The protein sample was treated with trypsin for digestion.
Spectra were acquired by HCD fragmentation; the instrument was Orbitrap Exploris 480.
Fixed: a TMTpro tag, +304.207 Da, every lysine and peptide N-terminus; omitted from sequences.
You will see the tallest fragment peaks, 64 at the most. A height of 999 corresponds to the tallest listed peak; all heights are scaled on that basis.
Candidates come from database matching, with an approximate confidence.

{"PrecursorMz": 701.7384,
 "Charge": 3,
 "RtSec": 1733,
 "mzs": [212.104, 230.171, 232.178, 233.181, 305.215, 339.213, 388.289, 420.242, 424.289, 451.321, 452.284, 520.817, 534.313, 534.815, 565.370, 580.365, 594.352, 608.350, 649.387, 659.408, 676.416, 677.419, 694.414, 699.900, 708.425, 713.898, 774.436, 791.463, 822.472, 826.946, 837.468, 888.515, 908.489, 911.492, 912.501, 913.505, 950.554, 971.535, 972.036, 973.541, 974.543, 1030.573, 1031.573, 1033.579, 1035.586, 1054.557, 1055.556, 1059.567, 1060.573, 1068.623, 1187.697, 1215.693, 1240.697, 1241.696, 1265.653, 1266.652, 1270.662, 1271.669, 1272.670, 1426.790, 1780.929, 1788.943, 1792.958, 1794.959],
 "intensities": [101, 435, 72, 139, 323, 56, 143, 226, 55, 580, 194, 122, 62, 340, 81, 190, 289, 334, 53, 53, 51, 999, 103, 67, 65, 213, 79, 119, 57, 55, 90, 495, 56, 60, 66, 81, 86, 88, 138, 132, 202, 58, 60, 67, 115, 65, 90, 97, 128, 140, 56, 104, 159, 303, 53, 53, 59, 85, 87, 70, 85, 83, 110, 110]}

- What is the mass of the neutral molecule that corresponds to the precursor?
  Take the m/z, subtract 1.00728, multiply what remains by 3, and you get 2102.193 Da.

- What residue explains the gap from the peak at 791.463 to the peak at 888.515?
  The gap equals 97.052 and corresponds to proline (P), which has a residue mass of 97.053.

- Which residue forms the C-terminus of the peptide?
  That is lysine (K).

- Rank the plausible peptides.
  DSKEFPNPEK (99%)

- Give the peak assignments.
  int. PN 212.104
whole tag 305.215
y3^2+ 339.213
b1 420.242
y1 451.321
b4^2+ 534.815
y2 580.365
b5^2+ 608.350
int. SKE 649.387
y3-18 659.408
y3 677.419
b7^2+ 713.898
y4-17 774.436
y4 791.463
b9^2+ 826.946
y5 888.515
y6 1035.586
b4 1068.623
a5 1187.697
b5 1215.693
b7 1426.790

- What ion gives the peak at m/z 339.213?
  The peak at m/z 339.213 is y3^2+: the last 3 residues (PEK), charge 2+.